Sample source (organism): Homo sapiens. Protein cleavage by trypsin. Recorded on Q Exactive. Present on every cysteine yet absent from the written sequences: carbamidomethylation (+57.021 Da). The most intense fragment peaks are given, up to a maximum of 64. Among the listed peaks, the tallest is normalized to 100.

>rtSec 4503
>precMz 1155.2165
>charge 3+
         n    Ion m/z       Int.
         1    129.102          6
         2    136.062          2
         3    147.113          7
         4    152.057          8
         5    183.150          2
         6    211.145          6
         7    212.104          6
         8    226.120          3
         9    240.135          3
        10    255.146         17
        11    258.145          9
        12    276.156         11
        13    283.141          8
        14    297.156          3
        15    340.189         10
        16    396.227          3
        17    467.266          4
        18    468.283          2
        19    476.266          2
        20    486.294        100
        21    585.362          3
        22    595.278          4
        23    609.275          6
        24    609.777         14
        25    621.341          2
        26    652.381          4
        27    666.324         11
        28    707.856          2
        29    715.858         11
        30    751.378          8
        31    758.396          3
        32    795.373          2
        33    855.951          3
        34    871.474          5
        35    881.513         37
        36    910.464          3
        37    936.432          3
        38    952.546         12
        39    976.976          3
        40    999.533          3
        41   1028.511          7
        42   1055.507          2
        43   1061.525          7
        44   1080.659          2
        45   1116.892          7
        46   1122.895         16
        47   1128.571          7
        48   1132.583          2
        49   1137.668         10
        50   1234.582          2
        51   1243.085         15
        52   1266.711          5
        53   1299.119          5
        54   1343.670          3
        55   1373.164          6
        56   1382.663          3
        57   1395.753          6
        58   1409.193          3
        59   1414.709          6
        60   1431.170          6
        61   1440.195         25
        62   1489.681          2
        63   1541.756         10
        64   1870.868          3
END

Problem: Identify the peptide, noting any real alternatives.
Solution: GPGAPGLAHLQESQAGS(+79.97)DTDVEEGKAPQAVPLEK
Estimated confidence: 0.90
Next best: GPGAPGLAHLQESQAGSDT(+79.97)DVEEGKAPQAVPLEK (0.05)
These differ only in where the modification sits.

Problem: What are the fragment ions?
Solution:
mz,ion
147.11,y(1) +K
276.16,y(2) +E
486.29,y(4) +PL
585.36,y(5) +V
881.51,y(8) +PQA
952.55,y(9) +A
1137.67,y(11) +GK
1266.71,y(12) +E
1395.75,y(13) +E
855.95,y(16)^2+ +TDV
212.10,b(3) +GPG
283.14,b(4) +A
621.34,b(8)
758.40,b(9) +H
871.47,b(10) +L
999.53,b(11) +Q
1128.57,b(12) +E
1343.67,b(14) +SQ
1414.71,b(15) +A
707.86,b(15)^2+
1489.68,b(30)^2+
129.10,y(1)-18
258.15,y(2)-18
468.28,y(4)-18
1373.16,y(26)-98^2+
936.43,b(20)-98^2+
1243.09,b(26)-98^2+
255.15,a(4)
183.15,int. PL-28
211.15,int. PL
226.12,int. PQ
297.16,int. APQ
340.19,int. PLE
396.23,int. PQAV
476.27,int. PGLAH

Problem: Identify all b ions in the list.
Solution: b3, b4, b8, b9, b10, b11, b12, b14, b15 and b30.